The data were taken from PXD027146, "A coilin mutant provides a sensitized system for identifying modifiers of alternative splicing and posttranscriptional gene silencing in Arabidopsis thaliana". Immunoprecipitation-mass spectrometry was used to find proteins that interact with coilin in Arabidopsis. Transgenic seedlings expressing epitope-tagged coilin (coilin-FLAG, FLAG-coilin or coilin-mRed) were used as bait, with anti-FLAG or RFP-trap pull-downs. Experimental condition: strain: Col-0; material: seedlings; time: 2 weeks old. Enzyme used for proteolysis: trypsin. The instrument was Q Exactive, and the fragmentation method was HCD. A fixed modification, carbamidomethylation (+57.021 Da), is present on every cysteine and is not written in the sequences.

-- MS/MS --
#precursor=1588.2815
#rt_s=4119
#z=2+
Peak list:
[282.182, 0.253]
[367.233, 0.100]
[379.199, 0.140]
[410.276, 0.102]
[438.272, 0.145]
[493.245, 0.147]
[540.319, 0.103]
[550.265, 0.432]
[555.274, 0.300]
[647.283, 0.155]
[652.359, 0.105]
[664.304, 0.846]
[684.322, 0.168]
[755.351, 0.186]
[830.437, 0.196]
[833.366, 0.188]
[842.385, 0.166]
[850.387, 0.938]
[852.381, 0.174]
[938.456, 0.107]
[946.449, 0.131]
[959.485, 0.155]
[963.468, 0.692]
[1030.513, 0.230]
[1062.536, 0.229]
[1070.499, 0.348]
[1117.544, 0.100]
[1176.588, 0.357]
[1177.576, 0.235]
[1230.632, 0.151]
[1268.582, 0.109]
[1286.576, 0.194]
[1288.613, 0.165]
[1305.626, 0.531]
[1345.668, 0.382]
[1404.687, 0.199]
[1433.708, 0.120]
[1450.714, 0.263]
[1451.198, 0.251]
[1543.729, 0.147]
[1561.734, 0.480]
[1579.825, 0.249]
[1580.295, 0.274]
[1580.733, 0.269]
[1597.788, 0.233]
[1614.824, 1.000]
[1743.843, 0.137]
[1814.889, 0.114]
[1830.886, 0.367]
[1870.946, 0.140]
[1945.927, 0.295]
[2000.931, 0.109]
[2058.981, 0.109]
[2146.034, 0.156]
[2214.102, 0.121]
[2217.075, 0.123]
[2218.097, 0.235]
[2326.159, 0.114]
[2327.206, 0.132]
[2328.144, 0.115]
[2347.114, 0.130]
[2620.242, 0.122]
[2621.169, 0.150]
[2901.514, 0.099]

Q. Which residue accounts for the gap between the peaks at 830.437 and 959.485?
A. Subtraction gives 129.048, which matches the residue mass of glutamate (E) (129.043).

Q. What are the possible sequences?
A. FKPLAGTDEASLDSEPLVENVLWNGNMTK [99%]

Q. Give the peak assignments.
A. internal-PLA (282.182); y3+ (379.199); internal-KPLA (410.276); y4+ (493.245); b5-NH3+ (540.319); y5+ (550.265); internal-PLAGTD (555.274); y6-NH3+ (647.283); internal-PLVENV (652.359); y6+ (664.304); b8+ (830.437); y7-NH3+ (833.366); y7+ (850.387); y8-NH3+ (946.449); b9+ (959.485); y8+ (963.468); b10+ (1030.513); y9+ (1062.536); b11+ (1117.544); y10+ (1176.588); b12+ (1230.632); y11-NH3+ (1288.613); y11+ (1305.626); b13+ (1345.668); y12+ (1404.687); y27++ (1450.714); b15-H2O+ (1543.729); b15+ (1561.734); y14-NH3+ (1597.788); y14+ (1614.824); y15+ (1743.843); y16+ (1830.886); b18+ (1870.946); y17+ (1945.927); y18+ (2058.981); y19+ (2146.034); y20+ (2217.075); y20+ isotope (2218.097); b22+ (2326.159); y21-H2O+ (2328.144)

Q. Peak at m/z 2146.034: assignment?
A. The peak at m/z 2146.034 comes from y19+, that is, the last 19 residues (SLDSEPLVENVLWNGNMTK), charge 1+.

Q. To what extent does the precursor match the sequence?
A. Error in ppm: -1.9 (calculated m/z 1588.2844).

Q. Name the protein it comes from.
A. Coilin (COIL, Q8RWK8), residues 340 to 368.